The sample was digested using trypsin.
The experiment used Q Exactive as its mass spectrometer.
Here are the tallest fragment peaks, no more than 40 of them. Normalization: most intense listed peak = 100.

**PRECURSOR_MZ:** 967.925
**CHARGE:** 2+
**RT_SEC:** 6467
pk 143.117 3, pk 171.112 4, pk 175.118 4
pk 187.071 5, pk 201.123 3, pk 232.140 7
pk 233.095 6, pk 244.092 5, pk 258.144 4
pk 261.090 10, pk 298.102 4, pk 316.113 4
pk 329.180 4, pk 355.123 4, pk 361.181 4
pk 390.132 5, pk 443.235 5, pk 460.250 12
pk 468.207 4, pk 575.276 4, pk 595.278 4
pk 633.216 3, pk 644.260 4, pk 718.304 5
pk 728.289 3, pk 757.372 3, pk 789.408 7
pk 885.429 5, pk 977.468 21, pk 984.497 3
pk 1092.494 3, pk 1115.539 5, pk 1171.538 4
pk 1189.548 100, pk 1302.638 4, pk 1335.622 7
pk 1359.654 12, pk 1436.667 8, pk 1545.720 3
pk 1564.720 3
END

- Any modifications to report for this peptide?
  Modifications to report: none.

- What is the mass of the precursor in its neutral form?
  Applying (m/z − 1.00728) × 2 yields 1933.835 Da.

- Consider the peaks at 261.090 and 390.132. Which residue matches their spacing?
  The step is 129.042; glutamate (E) has residue mass 129.043 and matches it.

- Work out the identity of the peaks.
  - 143.117: internal GL-28
- 171.112: internal GL
- 175.118: y1
- 187.071: internal EG
- 232.140: y2
- 233.095: a2
- 244.092: internal GEG
- 261.090: b2
- 298.102: internal EEG-18
- 316.113: internal EEG
- 361.181: y3
- 390.132: b3
- 460.250: y4
- 575.276: y5
- 595.278: y11^2+
- 633.216: b6
- 728.289: b7-18
- 789.408: y7
- 977.468: y9
- 1092.494: y10
- 1171.538: y11-18
- 1189.548: y11
- 1302.638: y12
- 1359.654: y13
- 1545.720: y15

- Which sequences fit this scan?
  MEEGEGLPDGMTLDVEGR, near certain

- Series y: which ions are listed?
  y1, y2, y3, y4, y5, y7, y9, y10, y11, y12, y13 and y15.